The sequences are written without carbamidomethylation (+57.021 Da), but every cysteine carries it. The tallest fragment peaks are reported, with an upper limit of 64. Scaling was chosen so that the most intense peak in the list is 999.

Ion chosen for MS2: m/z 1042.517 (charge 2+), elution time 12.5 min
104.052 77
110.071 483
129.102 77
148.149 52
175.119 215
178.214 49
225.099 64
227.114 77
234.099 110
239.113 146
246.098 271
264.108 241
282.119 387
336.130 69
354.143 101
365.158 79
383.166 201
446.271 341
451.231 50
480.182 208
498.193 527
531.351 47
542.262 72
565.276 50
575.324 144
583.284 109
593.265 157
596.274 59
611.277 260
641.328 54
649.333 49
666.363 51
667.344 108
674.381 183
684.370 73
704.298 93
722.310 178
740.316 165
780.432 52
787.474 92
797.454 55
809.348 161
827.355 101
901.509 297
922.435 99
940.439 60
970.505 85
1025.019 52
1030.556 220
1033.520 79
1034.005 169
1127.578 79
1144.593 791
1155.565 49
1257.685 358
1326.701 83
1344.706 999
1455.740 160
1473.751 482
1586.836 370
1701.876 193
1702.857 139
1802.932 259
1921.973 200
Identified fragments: 175.119 is y1 +R, 446.271 is y4 +SAL, 575.324 is y5 +E, 674.381 is y6 +V, 787.474 is y7 +L, 901.509 is y8 +N, 1030.556 is y9 +E, 1144.593 is y10 +N, 1257.685 is y11 +I, 1344.706 is y12 +S, 1473.751 is y13 +E, 1586.836 is y14 +L, 1701.876 is y15 +D, 1802.932 is y16 +T, 970.505 is y17^2 +H, 282.119 is b3 +GSH, 383.166 is b4 +T, 498.193 is b5 +D, 611.277 is b6 +L, 740.316 is b7 +E, 827.355 is b8 +S, 940.439 is b9 +I, 1127.578 is y10-NH3, 1326.701 is y12-H2O, 1455.740 is y13-H2O, 1921.973 is y17-H2O, 264.108 is b3-H2O, 365.158 is b4-H2O, 480.182 is b5-H2O, 593.265 is b6-H2O, 722.310 is b7-H2O, 809.348 is b8-H2O, 922.435 is b9-H2O, 583.284 is a6, 1033.520 is precursor-H2O^2, 1034.005 is precursor-NH3^2, 225.099 is int SH, 239.113 is int HT, 336.130 is int HTD-H2O, 354.143 is int HTD, 110.071 is Imm-H
Shortlist:
- GSHTDLESINENLVESALR | 0.99
Modifications: none | Intensity explained: 84% | Bond coverage: 15 of 18 | Neutral mass: 2083.019 Da | Order taken from the database: G1-S2, S16-L18

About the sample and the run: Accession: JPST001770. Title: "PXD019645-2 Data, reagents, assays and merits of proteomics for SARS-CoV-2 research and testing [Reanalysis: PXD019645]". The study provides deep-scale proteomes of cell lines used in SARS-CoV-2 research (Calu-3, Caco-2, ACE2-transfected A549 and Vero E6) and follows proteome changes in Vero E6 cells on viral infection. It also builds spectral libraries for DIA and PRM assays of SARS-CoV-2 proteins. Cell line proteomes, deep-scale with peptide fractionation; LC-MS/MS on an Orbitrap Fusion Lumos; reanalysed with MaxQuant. Protein cleavage by trypsin. What were the spectra measured on? Orbitrap Fusion Lumos.